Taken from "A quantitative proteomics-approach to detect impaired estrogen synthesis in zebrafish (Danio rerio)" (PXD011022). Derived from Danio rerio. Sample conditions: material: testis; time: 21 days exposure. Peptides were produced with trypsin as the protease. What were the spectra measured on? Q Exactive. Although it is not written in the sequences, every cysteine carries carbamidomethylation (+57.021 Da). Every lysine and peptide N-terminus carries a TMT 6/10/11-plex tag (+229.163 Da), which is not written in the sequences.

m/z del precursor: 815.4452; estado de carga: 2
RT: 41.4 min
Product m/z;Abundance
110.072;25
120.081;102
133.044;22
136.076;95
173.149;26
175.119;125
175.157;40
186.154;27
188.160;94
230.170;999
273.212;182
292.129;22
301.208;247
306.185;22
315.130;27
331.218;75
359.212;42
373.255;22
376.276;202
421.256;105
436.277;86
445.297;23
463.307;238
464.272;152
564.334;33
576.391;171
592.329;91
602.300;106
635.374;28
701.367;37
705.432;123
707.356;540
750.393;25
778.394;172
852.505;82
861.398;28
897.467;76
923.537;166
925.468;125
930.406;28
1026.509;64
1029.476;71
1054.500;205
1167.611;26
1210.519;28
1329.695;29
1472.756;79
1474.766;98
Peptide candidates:
* AYQDAFEISK: almost certain, 99%
Elemental formula: C69[13C]8H118N14[15N]2O22
Calculated monoisotopic mass: 1628.8816 Da
Precursor error: -3.5 ppm
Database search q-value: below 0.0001
Precursor neutral mass: 1628.876 Da
Residues whose order the peaks leave open: none
Assignments: [(120.081, "immonium F"), (136.076, "immonium Y"), (230.170, "cleaved tag"), (273.212, "a1"), (292.129, "YQ internal"), (301.208, "b1"), (315.130, "QDA internal"), (376.276, "y1"), (436.277, "a2"), (445.297, "y2-H2O"), (463.307, "y2"), (464.272, "b2"), (564.334, "a3"), (576.391, "y3"), (592.329, "b3"), (705.432, "y4"), (707.356, "b4"), (750.393, "a5"), (778.394, "b5"), (852.505, "y5"), (897.467, "a6"), (923.537, "y6"), (925.468, "b6"), (1026.509, "a7"), (1054.500, "b7"), (1329.695, "y9")]